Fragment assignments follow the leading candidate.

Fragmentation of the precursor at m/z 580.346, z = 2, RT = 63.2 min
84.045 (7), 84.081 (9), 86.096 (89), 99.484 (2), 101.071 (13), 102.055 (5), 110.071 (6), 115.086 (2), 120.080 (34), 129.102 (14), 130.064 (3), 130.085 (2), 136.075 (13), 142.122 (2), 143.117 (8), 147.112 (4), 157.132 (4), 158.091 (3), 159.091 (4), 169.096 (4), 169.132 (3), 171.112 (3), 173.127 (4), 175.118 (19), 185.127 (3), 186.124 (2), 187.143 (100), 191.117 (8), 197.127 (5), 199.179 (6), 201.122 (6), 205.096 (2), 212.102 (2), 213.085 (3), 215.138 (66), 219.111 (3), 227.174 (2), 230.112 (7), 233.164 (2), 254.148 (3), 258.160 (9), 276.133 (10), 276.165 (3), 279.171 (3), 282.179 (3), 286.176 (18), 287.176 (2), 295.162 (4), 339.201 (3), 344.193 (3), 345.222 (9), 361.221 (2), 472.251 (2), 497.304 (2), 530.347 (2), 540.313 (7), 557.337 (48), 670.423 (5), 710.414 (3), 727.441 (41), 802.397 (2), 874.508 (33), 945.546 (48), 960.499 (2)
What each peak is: {"y_1 +R": 175.118, "y_2 +T": 276.165, "y_5 +PAL": 557.337, "y_5++": 279.171, "y_6 +L": 670.423, "y_7 +G": 727.441, "y_8 +F": 874.508, "y_9 +A": 945.546, "b_2 +TL": 215.138, "b_3 +A": 286.176, "y_1-NH3": 158.091, "y_5-NH3": 540.313, "y_7-NH3": 710.414, "b_2-H2O": 197.127, "b_5-H2O": 472.251, "a_2": 187.143, "internal GL-CO": 143.117, "internal LA-CO": 157.132, "internal PA": 169.096, "internal GL": 171.112, "internal LA": 185.127, "internal AF-CO": 191.117, "internal FG": 205.096, "internal AF": 219.111, "internal AFG": 276.133, "internal LPA": 282.179, "internal GLPA": 339.201, "imm(L/I)": 86.096, "imm(F)": 120.080}
First choice: TLAFGLPALTR
Posterior probability: 99%
Next best: -
Modifications: none
Share of listed intensity explained: 78%
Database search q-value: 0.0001
From protein: RNA helicase (PHATRDRAFT_27821, B7G0R3)
Organism: Phaeodactylum tricornutum

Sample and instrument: Biological source: Phaeodactylum tricornutum. The sample: material: cells. The enzyme used for digestion was trypsin. Spectrometer: Q Exactive Plus.